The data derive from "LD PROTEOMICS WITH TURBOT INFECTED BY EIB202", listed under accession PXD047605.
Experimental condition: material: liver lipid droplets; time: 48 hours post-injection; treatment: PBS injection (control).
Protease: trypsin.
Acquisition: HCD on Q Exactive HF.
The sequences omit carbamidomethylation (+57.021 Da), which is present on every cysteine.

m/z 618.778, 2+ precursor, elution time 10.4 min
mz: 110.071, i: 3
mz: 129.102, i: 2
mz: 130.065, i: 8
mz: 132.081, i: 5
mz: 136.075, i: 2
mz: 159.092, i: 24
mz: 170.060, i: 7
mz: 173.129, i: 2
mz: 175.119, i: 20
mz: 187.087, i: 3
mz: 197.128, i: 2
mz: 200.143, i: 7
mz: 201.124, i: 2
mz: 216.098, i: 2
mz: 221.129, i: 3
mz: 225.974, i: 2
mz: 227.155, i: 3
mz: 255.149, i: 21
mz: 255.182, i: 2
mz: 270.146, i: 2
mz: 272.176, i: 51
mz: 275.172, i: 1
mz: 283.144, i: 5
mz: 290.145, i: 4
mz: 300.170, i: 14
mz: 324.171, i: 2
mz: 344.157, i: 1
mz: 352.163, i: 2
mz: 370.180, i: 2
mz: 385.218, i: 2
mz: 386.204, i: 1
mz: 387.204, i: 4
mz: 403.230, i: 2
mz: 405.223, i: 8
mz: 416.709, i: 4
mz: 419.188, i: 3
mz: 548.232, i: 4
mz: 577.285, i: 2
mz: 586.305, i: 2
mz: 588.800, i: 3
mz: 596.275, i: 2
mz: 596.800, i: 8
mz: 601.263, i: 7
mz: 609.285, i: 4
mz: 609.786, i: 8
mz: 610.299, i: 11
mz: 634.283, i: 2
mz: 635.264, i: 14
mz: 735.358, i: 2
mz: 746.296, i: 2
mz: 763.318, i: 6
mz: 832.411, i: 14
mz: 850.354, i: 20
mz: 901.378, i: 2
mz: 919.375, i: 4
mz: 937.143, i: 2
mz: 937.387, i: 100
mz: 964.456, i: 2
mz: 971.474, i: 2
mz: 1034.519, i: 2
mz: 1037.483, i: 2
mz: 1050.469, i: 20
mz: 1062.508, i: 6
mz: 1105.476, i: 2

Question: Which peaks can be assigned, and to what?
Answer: y1 +R (175.12), y2 +D (290.15), y3 +E (419.19), y4 +E (548.23), y5 +S (635.26), y6 +Q (763.32), y7 +S (850.35), y8 +S (937.39), y9 +L (1050.47), b2 +WL (300.17), b3 +S (387.20), y6-17 (746.30), y8-18 (919.38), a2 (272.18), LS-28 internal (173.13), LS internal (201.12), SQ internal (216.10), imm(W) (159.09)

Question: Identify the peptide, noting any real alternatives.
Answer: WLSSQSEEDR
Estimated probability: 99%

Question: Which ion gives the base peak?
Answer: m/z 937.387 is identified as y8, representing the last 8 residues (SSQSEEDR), charge 1+.

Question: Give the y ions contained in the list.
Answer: y1, y2, y3, y4, y5, y6, y7, y8 and y9.

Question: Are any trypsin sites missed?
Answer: None present.

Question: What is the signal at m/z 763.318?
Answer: Peak at m/z 763.318, assigned y6: the last 6 residues (QSEEDR), charge 1+.